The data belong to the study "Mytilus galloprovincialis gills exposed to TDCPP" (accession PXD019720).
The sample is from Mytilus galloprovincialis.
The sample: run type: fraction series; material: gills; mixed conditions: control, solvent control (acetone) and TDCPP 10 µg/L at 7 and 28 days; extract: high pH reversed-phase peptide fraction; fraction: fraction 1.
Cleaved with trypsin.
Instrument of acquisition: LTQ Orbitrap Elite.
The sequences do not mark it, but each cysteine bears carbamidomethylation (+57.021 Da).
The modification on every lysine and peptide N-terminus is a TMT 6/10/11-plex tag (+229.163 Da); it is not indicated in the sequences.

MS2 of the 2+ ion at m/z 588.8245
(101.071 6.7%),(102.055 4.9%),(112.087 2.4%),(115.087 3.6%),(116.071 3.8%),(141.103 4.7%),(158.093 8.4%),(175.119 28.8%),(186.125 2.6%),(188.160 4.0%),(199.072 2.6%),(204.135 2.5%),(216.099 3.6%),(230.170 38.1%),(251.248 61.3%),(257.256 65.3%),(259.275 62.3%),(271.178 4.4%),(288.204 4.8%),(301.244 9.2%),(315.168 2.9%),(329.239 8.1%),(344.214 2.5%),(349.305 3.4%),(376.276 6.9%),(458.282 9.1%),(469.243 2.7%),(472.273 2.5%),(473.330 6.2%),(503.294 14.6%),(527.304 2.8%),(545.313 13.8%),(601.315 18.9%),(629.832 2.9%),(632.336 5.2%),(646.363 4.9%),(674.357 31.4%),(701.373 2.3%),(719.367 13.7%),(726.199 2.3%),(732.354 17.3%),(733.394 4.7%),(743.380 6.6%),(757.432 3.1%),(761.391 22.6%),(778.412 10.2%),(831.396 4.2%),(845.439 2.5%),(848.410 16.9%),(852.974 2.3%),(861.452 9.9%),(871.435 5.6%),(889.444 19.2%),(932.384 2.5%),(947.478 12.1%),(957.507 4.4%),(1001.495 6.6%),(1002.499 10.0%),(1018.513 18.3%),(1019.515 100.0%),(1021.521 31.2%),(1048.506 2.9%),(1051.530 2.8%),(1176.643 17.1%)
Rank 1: VESESQLR, 99%
Mods: only the fixed ones
Elemental formula: C46[13C]4H86N13[15N]O18
Error: -0.4 ppm
Matched intensity: 39%
Bonds covered: 7 of 7
Protein: BCL2-associated athanogene 6 (MGAL_10B069681, A0A8B6G586)
Protein positions: 169-176
Order not fixed by the main ion series: none
What each peak is: [(101.071, "Q immonium"), (102.055, "E immonium"), (112.087, "R-NH3 immonium"), (158.093, "y1-NH3"), (175.119, "y1"), (230.170, "cleaved tag"), (271.178, "y2-NH3"), (288.204, "y2"), (301.244, "a1"), (329.239, "b1"), (458.282, "b2"), (503.294, "y4"), (527.304, "b3-H2O"), (545.313, "b3"), (632.336, "y5"), (646.363, "a4"), (674.357, "b4"), (719.367, "y6"), (733.394, "a5"), (743.380, "b5-H2O"), (761.391, "b5"), (831.396, "y7-NH3"), (848.410, "y7"), (861.452, "a6"), (871.435, "b6-H2O"), (889.444, "b6"), (1176.643, "prec")]